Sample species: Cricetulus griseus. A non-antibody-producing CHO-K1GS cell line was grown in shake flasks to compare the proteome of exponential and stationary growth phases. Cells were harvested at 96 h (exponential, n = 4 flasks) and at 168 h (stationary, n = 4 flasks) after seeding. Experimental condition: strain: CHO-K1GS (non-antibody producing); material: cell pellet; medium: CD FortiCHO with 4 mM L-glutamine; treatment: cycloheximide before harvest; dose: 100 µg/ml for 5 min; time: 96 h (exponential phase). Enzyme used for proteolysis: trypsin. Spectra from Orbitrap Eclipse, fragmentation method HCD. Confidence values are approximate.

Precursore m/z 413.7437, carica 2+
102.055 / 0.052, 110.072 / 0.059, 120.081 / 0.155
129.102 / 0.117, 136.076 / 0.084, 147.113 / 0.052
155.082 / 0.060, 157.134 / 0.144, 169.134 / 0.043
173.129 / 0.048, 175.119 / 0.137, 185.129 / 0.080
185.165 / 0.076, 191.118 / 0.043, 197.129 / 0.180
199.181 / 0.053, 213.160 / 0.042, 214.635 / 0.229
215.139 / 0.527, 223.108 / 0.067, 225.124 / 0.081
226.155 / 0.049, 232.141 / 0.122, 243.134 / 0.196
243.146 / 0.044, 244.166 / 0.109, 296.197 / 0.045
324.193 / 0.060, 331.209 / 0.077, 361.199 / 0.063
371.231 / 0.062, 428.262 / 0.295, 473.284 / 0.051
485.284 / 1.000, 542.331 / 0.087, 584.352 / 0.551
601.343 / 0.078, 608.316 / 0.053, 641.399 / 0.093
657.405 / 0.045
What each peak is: 175.119 [y1 +R], 232.141 [y2 +G], 331.209 [y3 +V], 428.262 [y4 +P], 214.635 [y4++], 485.284 [y5 +G], 243.146 [y5++], 584.352 [y6 +V], 243.134 [b2 +EL], 225.124 [b2-H2O], 324.193 [b3-H2O], 102.055 [a1], 215.139 [a2], 155.082 [int. GP], 169.134 [int. PV-CO], 185.165 [int. LV-CO], 197.129 [int. PV], 213.160 [int. LV]
ID: ELVGPVGR [0.99]
Mods: none; Elemental formula: C36H63N11O11; Calculated monoisotopic mass: 825.4709 Da; Precursor mass error: +2.4 ppm; Bonds covered: 6 of 7; Protein match: Very long-chain specific acyl-CoA dehydrogenase, mitochondrial (Acadvl, G3GYA2); Position in protein: 101-108; Organism: Cricetulus griseus; Neutral mass: 825.473 Da